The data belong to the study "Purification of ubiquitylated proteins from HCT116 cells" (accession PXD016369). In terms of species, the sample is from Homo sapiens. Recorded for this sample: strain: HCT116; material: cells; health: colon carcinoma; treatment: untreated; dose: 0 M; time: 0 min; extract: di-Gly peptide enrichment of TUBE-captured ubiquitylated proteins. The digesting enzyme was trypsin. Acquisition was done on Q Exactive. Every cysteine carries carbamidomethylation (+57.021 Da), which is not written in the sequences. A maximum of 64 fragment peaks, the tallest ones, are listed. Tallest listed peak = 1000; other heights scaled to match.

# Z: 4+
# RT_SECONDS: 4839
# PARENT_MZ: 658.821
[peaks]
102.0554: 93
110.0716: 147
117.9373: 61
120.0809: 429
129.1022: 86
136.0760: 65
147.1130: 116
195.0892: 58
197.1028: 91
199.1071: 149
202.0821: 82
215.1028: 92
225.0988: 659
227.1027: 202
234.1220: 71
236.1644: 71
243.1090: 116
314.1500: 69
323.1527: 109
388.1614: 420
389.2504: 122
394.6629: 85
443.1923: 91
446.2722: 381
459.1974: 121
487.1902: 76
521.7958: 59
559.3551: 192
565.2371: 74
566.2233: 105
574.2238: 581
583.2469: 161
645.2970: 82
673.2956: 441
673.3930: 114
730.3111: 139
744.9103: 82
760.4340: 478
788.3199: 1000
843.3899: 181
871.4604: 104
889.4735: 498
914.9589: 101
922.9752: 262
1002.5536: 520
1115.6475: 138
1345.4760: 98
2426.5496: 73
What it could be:
- SHYADVDPENQNFLLESNLGK(gg)K 99%
Modifications: a diglycine remnant of ubiquitin on K21 | Chemical formula: C114H174N32O40 | Calculated mass: 2631.2565 Da | Bond coverage: 16 of 21 | Organism: Homo sapiens | Residues whose order the peaks leave open: S1-H2, E9-F13
Ion assignments: 102.0554 immonium E, 110.0716 immonium H, 120.0809 immonium F, 129.1022 y1-H2O+, 136.0760 immonium Y, 147.1130 y1+, 197.1028 a2+, 199.1071 int PE-CO, 202.0821 int SN, 215.1028 int DV, 225.0988 b2+, 227.1027 int PE, 243.1090 int NQ, 388.1614 b3+, 389.2504 y2+, 394.6629 b7++, 443.1923 b8++, 446.2722 y3+, 459.1974 b4+, 487.1902 int HYAD, 559.3551 y4+, 574.2238 b5+, 583.2469 int PENQN, 645.2970 a6+, 673.2956 b6+, 673.3930 y5+, 730.3111 int PENQNF, 760.4340 y6+, 788.3199 b7+, 871.4604 y7-H2O+, 889.4735 y7+, 922.9752 y15++, 1002.5536 y8+, 1115.6475 y9+